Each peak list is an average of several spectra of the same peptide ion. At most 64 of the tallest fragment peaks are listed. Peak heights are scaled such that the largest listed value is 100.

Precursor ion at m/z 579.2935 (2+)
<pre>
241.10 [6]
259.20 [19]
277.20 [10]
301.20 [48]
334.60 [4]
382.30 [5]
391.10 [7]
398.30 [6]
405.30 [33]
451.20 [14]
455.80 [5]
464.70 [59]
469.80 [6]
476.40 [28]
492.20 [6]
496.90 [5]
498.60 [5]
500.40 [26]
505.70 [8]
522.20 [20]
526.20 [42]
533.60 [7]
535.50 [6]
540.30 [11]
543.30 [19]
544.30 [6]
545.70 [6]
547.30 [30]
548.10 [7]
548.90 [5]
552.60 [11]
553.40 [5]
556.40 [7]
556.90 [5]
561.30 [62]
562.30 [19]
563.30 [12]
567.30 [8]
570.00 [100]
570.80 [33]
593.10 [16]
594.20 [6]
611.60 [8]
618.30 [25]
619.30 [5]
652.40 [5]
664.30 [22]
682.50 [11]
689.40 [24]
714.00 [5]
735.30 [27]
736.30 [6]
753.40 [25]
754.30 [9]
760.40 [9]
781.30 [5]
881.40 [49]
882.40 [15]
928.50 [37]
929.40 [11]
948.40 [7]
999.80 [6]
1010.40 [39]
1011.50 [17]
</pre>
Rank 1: ASAPAAAAAAKEE
Chance of being right: 99%
Other possibilities: -
Mods: none; Taxon: Schizosaccharomyces pombe; Stretches of unproven order: A1-S2, P4-A5
Fragment assignments:
m/z 277.20: y2
m/z 405.30: y3
m/z 476.40: y4
m/z 547.30: y5
m/z 618.30: y6
m/z 689.40: y7
m/z 760.40: y8
m/z 928.50: y10
m/z 464.70: y10²⁺
m/z 500.40: y11²⁺
m/z 398.30: b5
m/z 540.30: b7
m/z 682.50: b9
m/z 753.40: b10
m/z 881.40: b11
m/z 259.20: y2-H2O
m/z 451.20: b6-H2O
m/z 522.20: b7-H2O
m/z 664.30: b9-H2O
m/z 570.00: precursor-H2O²⁺
m/z 619.30: y6+i
m/z 754.30: b10+i
m/z 882.40: b11+i
m/z 929.40: y10+i

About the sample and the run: The origin of the sample is Schizosaccharomyces pombe. Fragmentation mode: CID. MS2 resolution: low (0.5 m/z tolerance).